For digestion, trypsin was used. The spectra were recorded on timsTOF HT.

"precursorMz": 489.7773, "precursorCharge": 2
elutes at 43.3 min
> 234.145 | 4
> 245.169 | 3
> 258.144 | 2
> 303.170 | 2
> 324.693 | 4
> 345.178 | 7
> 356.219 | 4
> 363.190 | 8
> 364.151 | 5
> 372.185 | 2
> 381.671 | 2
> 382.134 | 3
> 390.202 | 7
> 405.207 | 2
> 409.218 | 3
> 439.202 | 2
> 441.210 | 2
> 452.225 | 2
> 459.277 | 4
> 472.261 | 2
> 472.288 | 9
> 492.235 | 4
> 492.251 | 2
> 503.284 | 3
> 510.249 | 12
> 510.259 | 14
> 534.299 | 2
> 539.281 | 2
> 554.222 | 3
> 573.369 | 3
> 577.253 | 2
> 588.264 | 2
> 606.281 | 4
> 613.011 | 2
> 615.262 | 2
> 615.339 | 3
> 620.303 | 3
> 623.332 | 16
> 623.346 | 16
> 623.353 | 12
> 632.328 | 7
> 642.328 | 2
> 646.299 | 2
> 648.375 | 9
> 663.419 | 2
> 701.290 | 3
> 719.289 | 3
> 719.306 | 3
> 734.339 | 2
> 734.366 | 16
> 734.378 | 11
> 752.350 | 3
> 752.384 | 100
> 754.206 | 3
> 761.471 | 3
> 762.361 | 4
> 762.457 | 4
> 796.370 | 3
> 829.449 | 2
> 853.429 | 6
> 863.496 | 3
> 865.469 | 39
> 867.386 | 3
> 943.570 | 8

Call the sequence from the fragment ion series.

The precursor has m/z 489.7773 and charge 2+, which gives a neutral mass of 977.540 Da.

Beginning at water plus a proton (19.018), read the y ions from the C-terminus:
y2 234.145: +215.127 = a mass that would fit K + S
y3 363.190: +129.045 = E
y4 510.259: +147.069 = F
y5 623.346: +113.087 = L/I
y6 752.384: +129.038 = E
y7 865.469: +113.085 = L/I
Gap from the last y ion to MH+: 113.08 = L/I

That gives LLELFE<215.127>; these steps do not settle the rest. L = Leu or Ile.

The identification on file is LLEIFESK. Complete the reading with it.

215.127 Da is SK, whose residues add up to 215.127.
Peptide mass: 977.543 Da (calculated).

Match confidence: almost certain
Ions assigned:
752.384	y6+
865.469	y7+
623.346	y5+
510.259	y4+
734.378	y6-H2O+
363.190	y3+
345.178	y3-H2O+
390.202	int EIF
364.151	int FES
356.219	b3+
234.145	y2+
492.251	y4-H2O+
303.170	y5-H2O++